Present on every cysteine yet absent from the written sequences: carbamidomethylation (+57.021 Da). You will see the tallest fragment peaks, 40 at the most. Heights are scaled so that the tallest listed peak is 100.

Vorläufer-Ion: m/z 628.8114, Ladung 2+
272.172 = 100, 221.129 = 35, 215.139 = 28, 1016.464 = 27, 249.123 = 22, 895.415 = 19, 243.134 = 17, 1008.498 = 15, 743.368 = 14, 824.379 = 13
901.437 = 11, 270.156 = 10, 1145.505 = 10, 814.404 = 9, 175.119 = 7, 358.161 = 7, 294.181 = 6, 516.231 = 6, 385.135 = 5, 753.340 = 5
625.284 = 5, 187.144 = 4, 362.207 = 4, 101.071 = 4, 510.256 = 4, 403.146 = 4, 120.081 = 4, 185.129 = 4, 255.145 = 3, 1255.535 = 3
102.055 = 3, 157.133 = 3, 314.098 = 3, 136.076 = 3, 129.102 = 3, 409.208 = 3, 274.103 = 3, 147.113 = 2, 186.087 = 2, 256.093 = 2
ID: TFLAAQDTDFK
Confidence in the match: near certain
Formula: C57H85N13O19
Theoretical neutral mass: 1255.6085 Da
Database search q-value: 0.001
Protein's organism: Candidatus Nitrosocaldus
Cleavage: one end was not made by the enzyme
Order taken from the database: T1-F2
Fragment matches:
101.071	imm. Q
120.081	imm. F
129.102	y1-H2O+
147.113	y1+
221.129	a2+
249.123	b2+
294.181	y2+
362.207	b3+
409.208	y3+
510.256	y4+
625.284	y5+
753.340	y6+
824.379	y7+
895.415	y8+
1008.498	y9+

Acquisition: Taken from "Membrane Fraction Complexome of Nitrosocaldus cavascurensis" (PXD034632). The sample comes from Candidatus Nitrosocaldus cavascurensis. Recorded for this sample: material: cell membrane fraction; medium: freshwater medium with 1 mM ammonium chloride and 1 mM pyruvate; setting: bioreactor batch culture at 68 °C, pH 7.0; extract: n-dodecyl-beta-D-maltoside solubilized membrane proteins, blue-native PAGE gel bands. The digesting enzyme was trypsin. Analysis was carried out on Q Exactive HF. The software merged each recognised isotope cluster into one peak at charge 1.